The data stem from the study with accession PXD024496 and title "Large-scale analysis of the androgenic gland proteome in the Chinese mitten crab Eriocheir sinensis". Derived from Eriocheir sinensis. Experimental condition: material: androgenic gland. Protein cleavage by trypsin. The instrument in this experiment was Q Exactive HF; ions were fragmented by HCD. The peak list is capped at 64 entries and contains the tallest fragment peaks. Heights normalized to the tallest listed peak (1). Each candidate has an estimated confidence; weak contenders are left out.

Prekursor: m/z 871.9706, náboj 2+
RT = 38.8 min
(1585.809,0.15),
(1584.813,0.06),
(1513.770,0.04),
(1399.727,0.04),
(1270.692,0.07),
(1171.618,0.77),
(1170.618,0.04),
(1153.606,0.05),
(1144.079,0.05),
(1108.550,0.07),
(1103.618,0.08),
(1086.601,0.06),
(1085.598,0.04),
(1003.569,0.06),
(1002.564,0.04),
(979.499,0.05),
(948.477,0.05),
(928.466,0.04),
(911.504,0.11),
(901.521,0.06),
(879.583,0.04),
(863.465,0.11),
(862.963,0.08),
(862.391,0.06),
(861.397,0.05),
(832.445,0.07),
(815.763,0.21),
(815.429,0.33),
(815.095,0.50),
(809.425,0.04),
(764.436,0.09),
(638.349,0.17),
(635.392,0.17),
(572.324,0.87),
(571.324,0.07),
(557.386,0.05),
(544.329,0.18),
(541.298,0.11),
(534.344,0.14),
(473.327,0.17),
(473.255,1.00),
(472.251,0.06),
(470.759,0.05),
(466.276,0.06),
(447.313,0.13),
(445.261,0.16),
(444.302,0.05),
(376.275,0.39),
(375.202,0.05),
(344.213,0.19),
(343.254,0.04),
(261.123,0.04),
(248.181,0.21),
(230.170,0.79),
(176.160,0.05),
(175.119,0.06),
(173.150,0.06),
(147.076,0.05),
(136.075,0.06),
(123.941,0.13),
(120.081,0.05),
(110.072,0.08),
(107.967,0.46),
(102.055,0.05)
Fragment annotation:
* 376.275 = y1
* 447.313 = y2
* 534.344 = y3
* 635.392 = y4
* 764.436 = y5
* 911.504 = y6
* 1171.618 = y8
* 1270.692 = y9
* 1399.727 = y10
* 344.213 = b1
* 473.255 = b2
* 572.324 = b3
* 832.445 = b5
* 979.499 = b6
* 1108.550 = b7
* 1153.606 = y8-H2O
* 445.261 = a2
* 544.329 = a3
* 862.963 = precursor-H2O^2
* 863.465 = precursor-NH3^2
* 261.123 = int PY
* 102.055 = imm E
* 120.081 = imm F
* 136.075 = imm Y
* 230.170 = tag ion
Putative peptide: (tmt)-NEVPYFETSAK(tmt) [very strong]
Matched intensity: 59%
Protein: Rab7 (A0A4Y6HT99)
Protein positions: 147-157
Precursor neutral mass: 1741.927 Da
Residues whose order the peaks leave open: P4-Y5